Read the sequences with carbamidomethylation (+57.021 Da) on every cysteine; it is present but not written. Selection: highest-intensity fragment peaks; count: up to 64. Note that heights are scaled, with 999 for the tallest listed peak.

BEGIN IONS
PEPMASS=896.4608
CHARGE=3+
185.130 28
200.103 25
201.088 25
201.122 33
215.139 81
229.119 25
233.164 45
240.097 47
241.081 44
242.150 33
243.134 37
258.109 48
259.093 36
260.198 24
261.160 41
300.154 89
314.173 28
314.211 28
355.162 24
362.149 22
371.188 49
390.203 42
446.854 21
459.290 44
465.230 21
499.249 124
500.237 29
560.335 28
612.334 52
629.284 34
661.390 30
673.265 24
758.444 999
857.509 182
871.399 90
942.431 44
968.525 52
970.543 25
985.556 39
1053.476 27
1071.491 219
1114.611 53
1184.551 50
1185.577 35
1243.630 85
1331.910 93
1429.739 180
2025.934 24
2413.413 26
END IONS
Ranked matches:
1. LADVDDEIAEIFLEEQVPTTAQIK	almost certain, 99%
PTMs: none; Molecular formula: C119H191N27O43; Theoretical neutral mass: 2686.3589 Da; Error: +0.6 ppm; Backbone bonds with an ion: 16 of 23; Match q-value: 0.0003; Source protein: Elongation factor G, mitochondrial (MEF1, A0A2J8CED7); Location: 317-340; Neutral mass: 2686.361 Da; Residues the ladder does not order: L1-A2, V4-D6, E7-I8, F12-L13, A21-Q22, I23-K24
Ions assigned:
mz,ion
260.198,y2
459.290,y4
560.335,y5
661.390,y6
758.444,y7
857.509,y8
985.556,y9
1114.611,y10
1243.630,y11
185.130,b2
300.154,b3
629.284,b6
871.399,b8
942.431,b9
1071.491,b10
1184.551,b11
968.525,y9-NH3
1053.476,b10-H2O
200.103,internal AQ
201.088,internal AE
215.139,internal EI-CO
233.164,internal IF-CO
240.097,internal EQ-H2O
241.081,internal EE-H2O
242.150,internal QI
243.134,internal EI
258.109,internal EQ
259.093,internal EE
261.160,internal IF
314.173,internal EIA
390.203,internal EIF
499.249,internal PTTAQ
500.237,internal LEEQ
612.334,internal PTTAQI

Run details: Organism of origin: Verticillium dahliae JR2. Recorded for this sample: strain: JR2; material: mycelium; medium: potato dextrose medium; time: 72 h growth; extract: GFP-Trap affinity pull-down. The digesting enzyme was trypsin. The mass spectrometer used for acquisition was Q Exactive HF. The software merged each recognised isotope cluster into one peak at charge 1.